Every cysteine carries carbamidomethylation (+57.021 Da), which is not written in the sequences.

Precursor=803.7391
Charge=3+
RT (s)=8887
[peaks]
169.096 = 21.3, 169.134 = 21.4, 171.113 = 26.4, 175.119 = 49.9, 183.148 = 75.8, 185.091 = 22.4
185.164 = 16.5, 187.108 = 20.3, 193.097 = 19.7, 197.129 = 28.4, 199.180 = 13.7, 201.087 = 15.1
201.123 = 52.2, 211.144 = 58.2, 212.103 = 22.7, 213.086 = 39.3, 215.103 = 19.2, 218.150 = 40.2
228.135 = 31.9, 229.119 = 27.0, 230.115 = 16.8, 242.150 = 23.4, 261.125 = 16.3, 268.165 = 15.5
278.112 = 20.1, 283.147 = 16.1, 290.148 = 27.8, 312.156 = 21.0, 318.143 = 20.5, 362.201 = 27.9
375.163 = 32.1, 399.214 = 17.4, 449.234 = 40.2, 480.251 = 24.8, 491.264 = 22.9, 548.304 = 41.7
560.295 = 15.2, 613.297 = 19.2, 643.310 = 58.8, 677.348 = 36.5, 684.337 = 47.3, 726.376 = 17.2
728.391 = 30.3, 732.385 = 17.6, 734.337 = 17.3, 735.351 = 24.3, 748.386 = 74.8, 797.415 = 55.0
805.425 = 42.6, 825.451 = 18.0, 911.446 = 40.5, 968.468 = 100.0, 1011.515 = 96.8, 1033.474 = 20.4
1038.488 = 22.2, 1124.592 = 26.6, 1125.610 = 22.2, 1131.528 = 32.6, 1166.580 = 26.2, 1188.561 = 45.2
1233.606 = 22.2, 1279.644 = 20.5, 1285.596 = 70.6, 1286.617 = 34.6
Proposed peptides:
* APDPVGFLVDLPGYGYAEVSGSAK (99%)
Mods: none
Elemental formula: C111H165N25O35
Error: +2.3 ppm
Explained intensity: 66%
Backbone bonds with an ion: 16 of 23
Species: Cupriavidus metallidurans
Precursor neutral mass: 2408.195 Da
Residues the ladder does not order: A1-P2, D3-V5, G6-F7, V9-D10, G21-S22, A23-K24
Peak annotations:
  218.150 y2
  362.201 y4
  449.234 y5
  548.304 y6
  677.348 y7
  748.386 y8
  911.446 y9
  968.468 y10
  1131.528 y11
  1188.561 y12
  1285.596 y13
  643.310 y13++
  169.096 b2
  480.251 b5
  684.337 b7
  797.415 b8
  1011.515 b10
  1124.592 b11
  201.123 y2-NH3
  169.134 int. PV-CO
  183.148 int. LP-CO
  185.091 int. PD-CO
  187.108 int. VS
  197.129 int. PV
  201.087 int. AE
  211.144 int. LP
  213.086 int. PD
  215.103 int. VD
  229.119 int. DL
  268.165 int. LPG
  278.112 int. GYG
  312.156 int. DPV
  318.143 int. PGY
  613.297 int. PDPVGF

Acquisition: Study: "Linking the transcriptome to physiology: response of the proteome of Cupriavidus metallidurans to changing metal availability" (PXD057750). The material is from Cupriavidus metallidurans CH34. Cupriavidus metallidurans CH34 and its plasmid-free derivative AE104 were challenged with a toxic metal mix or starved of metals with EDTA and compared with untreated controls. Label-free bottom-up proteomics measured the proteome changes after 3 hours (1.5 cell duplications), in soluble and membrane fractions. Conditions of this sample: medium: Tris-buffered mineral salt medium with sodium gluconate. For digestion, trypsin was used. Spectra from Orbitrap Exploris 480, fragmentation method HCD.